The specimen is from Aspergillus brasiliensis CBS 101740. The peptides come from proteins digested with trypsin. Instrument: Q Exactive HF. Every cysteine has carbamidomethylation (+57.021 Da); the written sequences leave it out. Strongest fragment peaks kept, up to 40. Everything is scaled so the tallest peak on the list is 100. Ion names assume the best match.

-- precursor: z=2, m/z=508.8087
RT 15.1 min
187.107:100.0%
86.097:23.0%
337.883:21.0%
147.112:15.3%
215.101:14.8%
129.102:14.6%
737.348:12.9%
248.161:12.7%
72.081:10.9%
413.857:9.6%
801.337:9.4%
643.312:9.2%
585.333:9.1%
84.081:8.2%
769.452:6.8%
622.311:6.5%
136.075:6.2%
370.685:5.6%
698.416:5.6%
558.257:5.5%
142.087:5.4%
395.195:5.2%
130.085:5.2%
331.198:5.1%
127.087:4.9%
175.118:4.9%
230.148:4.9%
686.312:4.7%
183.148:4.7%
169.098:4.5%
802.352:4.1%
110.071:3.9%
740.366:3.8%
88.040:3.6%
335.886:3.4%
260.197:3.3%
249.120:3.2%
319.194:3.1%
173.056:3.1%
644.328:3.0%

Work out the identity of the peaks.
147.112 y1+; 248.161 y2+; 319.194 y3+; 585.333 b5+; 698.416 b6+; 769.452 b7+; 129.102 y1-H2O+; 130.085 y1-NH3+; 230.148 y2-H2O+; 72.081 Imm-V; 84.081 Imm-K-NH3; 86.097 Imm-L/I

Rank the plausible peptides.
- RSEIVLATK | very high, 98%
Probable co-eluting peptide: DVDGAYM[+15.9949]TK (2+, m/z 508.22): 215.101 b2+; 395.195 y3+; 558.257 y4+; 686.312 y6+; 801.337 y7+